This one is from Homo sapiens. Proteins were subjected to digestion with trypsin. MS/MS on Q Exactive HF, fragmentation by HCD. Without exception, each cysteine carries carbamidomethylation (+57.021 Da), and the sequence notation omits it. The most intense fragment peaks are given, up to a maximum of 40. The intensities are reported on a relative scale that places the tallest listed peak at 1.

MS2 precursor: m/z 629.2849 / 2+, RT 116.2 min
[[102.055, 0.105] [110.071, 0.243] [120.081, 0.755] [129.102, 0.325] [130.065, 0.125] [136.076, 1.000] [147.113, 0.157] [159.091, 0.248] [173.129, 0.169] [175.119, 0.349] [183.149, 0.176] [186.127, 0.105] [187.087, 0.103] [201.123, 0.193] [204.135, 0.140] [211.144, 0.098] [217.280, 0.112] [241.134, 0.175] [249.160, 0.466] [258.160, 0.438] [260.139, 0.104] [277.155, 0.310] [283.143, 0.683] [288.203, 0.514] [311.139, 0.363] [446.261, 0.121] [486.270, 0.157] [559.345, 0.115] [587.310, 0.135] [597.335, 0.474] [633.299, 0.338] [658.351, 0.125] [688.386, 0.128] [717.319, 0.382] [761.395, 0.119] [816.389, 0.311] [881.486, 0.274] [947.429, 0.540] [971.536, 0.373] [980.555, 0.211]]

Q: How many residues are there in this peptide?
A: It has 9 residues.

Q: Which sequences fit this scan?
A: FYMVSYYER (confidence 99%)

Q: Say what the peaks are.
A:
102.055: imm E
120.081: imm F
136.076: imm Y
175.119: y1
283.143: a2
311.139: b2
717.319: y5
816.389: y6
947.429: y7